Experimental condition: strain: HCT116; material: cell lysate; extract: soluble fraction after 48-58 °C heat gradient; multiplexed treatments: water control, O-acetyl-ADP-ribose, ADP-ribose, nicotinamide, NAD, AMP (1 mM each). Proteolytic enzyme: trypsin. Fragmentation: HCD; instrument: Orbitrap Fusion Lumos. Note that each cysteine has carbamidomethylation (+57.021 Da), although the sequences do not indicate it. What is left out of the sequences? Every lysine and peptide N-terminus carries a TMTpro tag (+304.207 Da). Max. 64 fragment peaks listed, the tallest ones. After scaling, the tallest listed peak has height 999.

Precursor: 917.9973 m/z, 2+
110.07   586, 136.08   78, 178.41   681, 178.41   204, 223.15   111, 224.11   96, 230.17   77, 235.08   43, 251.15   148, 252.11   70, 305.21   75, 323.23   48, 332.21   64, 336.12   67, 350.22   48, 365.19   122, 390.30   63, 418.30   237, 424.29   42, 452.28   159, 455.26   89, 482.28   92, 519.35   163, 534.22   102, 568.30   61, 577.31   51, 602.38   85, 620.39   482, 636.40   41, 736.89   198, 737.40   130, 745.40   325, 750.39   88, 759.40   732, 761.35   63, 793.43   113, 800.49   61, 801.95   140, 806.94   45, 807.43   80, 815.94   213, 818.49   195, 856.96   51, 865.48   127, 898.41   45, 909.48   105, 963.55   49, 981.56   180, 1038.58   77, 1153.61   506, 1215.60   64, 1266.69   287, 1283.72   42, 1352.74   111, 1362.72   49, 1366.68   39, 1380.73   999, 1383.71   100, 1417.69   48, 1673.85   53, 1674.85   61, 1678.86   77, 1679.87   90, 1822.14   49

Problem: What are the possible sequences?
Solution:
#1 LTTPTYGDLNHLVS, probability 99%

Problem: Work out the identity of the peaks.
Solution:
ion	m/z
y4	455.26
y11	1215.60
y13 +TT	1417.69
b1 +L	418.30
b2 +T	519.35
b3 +T	620.39
b5 +PT	818.49
b6 +Y	981.56
b7 +G	1038.58
b8 +D	1153.61
b9 +L	1266.69
b10 +N	1380.73
b11²⁺ +H	759.40
b12²⁺ +L	815.94
b13²⁺ +V	865.48
b3-H2O	602.38
b5-H2O	800.49
b6-H2O	963.55
b10-H2O	1362.72
b11-H2O²⁺	750.39
b12-H2O²⁺	806.94
b12-NH3²⁺	807.43
b13-NH3²⁺	856.96
a1	390.30
a10	1352.74
p-NH3²⁺	909.48
internal HL-CO	223.15
internal NH-CO	224.11
internal HL	251.15
internal NH	252.11
internal YGD	336.12
internal HLV	350.22
internal LNH	365.19
internal PTYGD	534.22
immonium H	110.07
immonium Y	136.08
cleaved tag	305.21

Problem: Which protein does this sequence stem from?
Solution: Tubulin beta-4A chain (TUBB4A, P04350), residues 217 to 230; the same sequence is also encoded elsewhere (other genes: 6).

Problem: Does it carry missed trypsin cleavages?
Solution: It has none.

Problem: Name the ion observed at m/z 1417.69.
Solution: The ion y13 gives the peak at m/z 1417.69; it corresponds to the last 13 residues (TTPTYGDLNHLVS), charge 1+.

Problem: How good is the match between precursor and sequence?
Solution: The m/z calculates to 917.9971, so the error is +0.2 ppm.